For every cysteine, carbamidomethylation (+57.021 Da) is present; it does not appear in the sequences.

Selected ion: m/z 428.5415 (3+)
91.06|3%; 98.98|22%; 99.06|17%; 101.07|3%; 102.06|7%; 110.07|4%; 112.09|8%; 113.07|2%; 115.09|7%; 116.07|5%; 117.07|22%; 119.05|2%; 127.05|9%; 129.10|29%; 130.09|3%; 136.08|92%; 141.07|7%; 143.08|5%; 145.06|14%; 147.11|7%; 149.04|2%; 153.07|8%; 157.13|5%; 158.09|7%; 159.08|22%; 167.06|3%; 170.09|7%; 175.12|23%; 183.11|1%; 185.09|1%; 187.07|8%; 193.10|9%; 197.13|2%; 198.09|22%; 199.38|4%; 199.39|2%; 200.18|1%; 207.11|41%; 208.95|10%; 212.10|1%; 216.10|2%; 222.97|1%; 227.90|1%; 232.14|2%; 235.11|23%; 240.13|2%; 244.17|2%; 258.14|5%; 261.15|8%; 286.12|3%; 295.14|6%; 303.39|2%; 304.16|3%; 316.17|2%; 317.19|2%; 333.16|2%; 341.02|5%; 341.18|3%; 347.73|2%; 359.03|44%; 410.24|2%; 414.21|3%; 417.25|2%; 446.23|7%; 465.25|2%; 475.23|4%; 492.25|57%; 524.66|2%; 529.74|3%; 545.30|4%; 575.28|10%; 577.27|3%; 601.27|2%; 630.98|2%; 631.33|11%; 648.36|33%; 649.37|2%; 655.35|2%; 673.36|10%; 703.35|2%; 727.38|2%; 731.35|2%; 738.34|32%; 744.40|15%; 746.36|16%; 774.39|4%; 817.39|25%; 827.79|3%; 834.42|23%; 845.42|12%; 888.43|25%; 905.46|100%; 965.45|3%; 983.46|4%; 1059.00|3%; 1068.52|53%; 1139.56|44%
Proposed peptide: GSAYAADRPYGR
Confidence in the match: 99%
PTMs: none
Calculated mass: 1282.6054 Da
Error: -2.2 ppm
Explained intensity: 65%
Cleavages seen: 8 of 11
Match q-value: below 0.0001
Ions assigned:
175.12  y1+
232.14  y2+
492.25  y4+
648.36  y5+
834.42  y7+
905.46  y8+
1068.52  y9+
1139.56  y10+
145.06  b2+
216.10  b3+
158.09  y1-NH3+
475.23  y4-NH3+
631.33  y5-NH3+
316.17  y5-NH3++
746.36  y6-NH3+
817.39  y7-NH3+
888.43  y8-NH3+
127.05  b2-H2O+
198.09  b3-H2O+
117.07  a2+
115.09  int(AA-CO)
141.07  int(SA-H2O)
143.08  int(AA)
159.08  int(SA)
187.07  int(AD)
207.11  int(AY-CO)
235.11  int(AY)
414.21  int(AADR)
112.09  imm R-NH3
136.08  imm Y
Likely interfering peptide: LAQQLER (2+), giving y2+ 304.16, y3+ 417.25, y4+ 545.30, y5+ 673.36, y6+ 744.40

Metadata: Derived from Schistosoma mansoni. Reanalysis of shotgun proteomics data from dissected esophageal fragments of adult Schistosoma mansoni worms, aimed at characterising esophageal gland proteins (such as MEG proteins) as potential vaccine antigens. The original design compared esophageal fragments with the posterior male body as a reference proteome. Protein digestion was performed with trypsin. The data come from Q Exactive HF.